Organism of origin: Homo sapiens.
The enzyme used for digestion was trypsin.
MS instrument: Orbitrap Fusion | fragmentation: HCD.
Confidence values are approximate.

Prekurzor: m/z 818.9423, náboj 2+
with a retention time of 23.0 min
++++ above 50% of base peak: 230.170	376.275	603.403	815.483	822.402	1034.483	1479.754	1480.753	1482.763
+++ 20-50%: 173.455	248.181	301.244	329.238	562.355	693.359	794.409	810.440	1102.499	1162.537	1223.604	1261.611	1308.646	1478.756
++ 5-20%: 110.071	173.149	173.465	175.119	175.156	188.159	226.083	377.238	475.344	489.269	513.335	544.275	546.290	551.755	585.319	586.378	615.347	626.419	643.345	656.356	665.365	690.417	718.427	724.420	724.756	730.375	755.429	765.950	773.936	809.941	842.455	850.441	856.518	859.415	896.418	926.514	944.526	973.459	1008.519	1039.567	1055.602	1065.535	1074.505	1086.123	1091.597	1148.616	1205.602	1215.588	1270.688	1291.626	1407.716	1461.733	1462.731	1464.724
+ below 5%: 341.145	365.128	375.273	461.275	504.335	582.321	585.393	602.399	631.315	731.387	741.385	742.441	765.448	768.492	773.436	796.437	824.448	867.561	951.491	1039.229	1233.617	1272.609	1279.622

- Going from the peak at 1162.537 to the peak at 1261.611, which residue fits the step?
  Delta = 99.074; match: valine (V) (residue mass 99.068).

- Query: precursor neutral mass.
  The calculation (m/z − 1.00728) × 2 returns 1635.870 Da.

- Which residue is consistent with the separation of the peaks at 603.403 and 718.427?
  The gap equals 115.024 and corresponds to aspartate (D), which has a residue mass of 115.027.

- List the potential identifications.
  (tmt)-VC(cam)GFEPDQVK(tmt)
Conf.: 99%
Other candidates: none in contention

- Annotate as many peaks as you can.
  230.170 (whole tag), 301.244 (a1), 329.238 (b1), 341.145 (internal PDQ), 365.128 (internal C(cam)GF), 376.275 (y1), 461.275 (a2), 475.344 (y2), 489.269 (b2), 546.290 (b3), 585.393 (y3-H2O), 586.378 (y3-NH3), 603.403 (y3), 665.365 (a4), 693.359 (b4), 718.427 (y4), 794.409 (a5), 809.941 (parent-H2O++), 810.440 (parent-H2O++ isotope), 815.483 (y5), 822.402 (b5), 926.514 (y6-H2O), 944.526 (y6), 1034.483 (b7), 1091.597 (y7), 1148.616 (y8), 1162.537 (b8), 1233.617 (a9), 1261.611 (b9), 1291.626 (y9-NH3), 1308.646 (y9)

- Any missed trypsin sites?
  Missed sites: 0.

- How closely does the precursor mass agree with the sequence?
  Referenced to the computed m/z of 818.9421, the error is +0.3 ppm.

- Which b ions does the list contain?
  b1, b2, b3, b4, b5, b7, b8 and b9.

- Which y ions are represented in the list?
  y1, y2, y3, y4, y5, y6, y7, y8 and y9.